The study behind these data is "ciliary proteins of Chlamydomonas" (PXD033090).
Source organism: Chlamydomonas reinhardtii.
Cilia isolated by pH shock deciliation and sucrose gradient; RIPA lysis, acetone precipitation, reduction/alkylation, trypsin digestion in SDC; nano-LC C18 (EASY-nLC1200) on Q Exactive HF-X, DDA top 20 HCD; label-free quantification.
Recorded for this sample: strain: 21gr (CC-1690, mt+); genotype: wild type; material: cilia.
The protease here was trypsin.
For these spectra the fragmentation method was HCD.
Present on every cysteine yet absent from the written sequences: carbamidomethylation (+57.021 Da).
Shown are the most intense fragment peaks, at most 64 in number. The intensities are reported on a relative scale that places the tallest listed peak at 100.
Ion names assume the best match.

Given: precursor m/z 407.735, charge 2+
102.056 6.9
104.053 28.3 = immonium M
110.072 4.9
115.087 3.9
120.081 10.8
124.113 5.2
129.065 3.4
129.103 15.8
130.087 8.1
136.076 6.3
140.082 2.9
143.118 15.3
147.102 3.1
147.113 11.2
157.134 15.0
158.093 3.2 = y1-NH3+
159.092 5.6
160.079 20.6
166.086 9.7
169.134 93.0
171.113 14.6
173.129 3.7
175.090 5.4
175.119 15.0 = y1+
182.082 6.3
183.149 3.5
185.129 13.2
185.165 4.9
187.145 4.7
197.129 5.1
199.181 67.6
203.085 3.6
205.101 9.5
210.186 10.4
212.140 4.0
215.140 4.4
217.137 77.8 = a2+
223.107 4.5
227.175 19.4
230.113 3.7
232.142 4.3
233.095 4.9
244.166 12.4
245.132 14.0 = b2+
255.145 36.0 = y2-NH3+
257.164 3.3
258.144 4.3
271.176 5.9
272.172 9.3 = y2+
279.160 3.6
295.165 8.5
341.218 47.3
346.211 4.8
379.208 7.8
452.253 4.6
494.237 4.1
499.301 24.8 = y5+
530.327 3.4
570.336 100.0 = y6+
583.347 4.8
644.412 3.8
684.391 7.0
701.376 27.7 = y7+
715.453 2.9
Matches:
1. IMAGGLPR | high
Calculated mass: 813.4531 Da | Bonds covered: 5 of 7